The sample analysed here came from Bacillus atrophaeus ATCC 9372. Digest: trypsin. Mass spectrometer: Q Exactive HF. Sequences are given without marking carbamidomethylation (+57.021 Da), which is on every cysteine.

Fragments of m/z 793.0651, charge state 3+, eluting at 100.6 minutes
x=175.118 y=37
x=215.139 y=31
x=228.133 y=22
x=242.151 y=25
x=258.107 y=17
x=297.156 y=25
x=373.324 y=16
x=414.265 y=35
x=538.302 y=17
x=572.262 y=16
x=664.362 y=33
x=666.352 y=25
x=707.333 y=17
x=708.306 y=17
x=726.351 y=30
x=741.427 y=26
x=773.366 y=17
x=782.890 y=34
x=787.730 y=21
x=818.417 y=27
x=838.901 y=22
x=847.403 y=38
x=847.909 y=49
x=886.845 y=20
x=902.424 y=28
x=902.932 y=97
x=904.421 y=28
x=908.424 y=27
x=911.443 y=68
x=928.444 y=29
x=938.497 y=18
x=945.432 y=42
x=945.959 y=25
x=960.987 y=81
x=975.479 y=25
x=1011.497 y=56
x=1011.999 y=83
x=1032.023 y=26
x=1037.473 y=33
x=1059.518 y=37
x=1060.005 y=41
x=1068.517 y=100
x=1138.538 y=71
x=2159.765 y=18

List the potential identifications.
  AGINTVQELANKTEEDMMKVR: 0.99

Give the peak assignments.
y1 = 175.118 | int IN = 228.133 | b3 = 242.151 | int QE = 258.107 | b6-H2O = 538.302 | y5 = 664.362 | b7-H2O = 666.352 | y12(2+) = 726.351 | y13(2+) = 782.890 | y14-NH3(2+) = 838.901 | y14(2+) = 847.403 | y14(2+) 13C = 847.909 | y15-H2O(2+) = 902.424 | y15-NH3(2+) = 902.932 | y7 = 908.424 | y15(2+) = 911.443 | y16(2+) = 960.987 | y17(2+) = 1011.497 | y17(2+) 13C = 1011.999 | y8 = 1037.473 | y18-H2O(2+) = 1059.518 | y18-NH3(2+) = 1060.005 | y18(2+) = 1068.517 | y9 = 1138.538

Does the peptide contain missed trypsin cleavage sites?
Total missed: 2 (after K12 and K19).

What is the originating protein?
DNA-directed RNA polymerase subunit alpha (rpoA, A0ABM5M3N7), residues 269 to 289.